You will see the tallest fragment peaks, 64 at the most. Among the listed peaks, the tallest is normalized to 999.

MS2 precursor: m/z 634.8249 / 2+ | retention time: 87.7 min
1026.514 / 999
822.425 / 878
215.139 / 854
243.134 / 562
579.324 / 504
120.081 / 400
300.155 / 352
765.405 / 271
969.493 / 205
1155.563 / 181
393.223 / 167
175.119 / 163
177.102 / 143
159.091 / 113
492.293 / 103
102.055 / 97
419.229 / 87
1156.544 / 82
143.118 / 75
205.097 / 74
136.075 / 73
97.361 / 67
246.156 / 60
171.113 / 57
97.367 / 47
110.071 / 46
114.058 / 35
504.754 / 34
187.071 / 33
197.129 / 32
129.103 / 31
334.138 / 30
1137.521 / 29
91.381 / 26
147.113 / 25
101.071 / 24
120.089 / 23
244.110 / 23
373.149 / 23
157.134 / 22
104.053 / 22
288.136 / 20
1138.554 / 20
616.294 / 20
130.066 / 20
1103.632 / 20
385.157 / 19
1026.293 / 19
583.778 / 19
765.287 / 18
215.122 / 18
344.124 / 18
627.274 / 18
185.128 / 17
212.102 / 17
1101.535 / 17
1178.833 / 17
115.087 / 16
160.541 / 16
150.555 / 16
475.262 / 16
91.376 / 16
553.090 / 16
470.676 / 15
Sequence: LEGFGWSVFAR 99%
PTMs: none
Formula: C61H85N15O15
Matched intensity: 84%
Cleavages seen: 10 of 10
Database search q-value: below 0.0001
Protein match: UDP-N-acetylmuramoylalanine--D-glutamate ligase (murD, A1AZK7)
Location: 260-270
Protein's organism: Paracoccus denitrificans
Measured neutral mass: 1267.635 Da
Peak labels:
1026.514	y9
822.425	y7
215.139	a2
243.134	b2
579.324	y5
120.081	immonium F
300.155	b3
765.405	y6
969.493	y8
1155.563	y10
393.223	y3
175.119	y1
177.102	GF-CO internal
159.091	immonium W
492.293	y4
102.055	immonium E
205.097	GF internal
246.156	y2
504.754	y9-H2O²⁺
187.071	EG internal
334.138	EGF internal
244.110	GW internal
475.262	y4-NH3

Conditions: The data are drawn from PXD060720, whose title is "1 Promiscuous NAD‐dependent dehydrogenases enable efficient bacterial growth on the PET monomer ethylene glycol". This sample is of Paracoccus denitrificans SD1 origin. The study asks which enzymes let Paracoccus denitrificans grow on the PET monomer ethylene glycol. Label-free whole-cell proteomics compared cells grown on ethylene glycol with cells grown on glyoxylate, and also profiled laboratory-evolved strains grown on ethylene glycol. The sample: material: cells. The proteins were cleaved with trypsin. MS2 spectra: HCD, acquired on Orbitrap Exploris 480.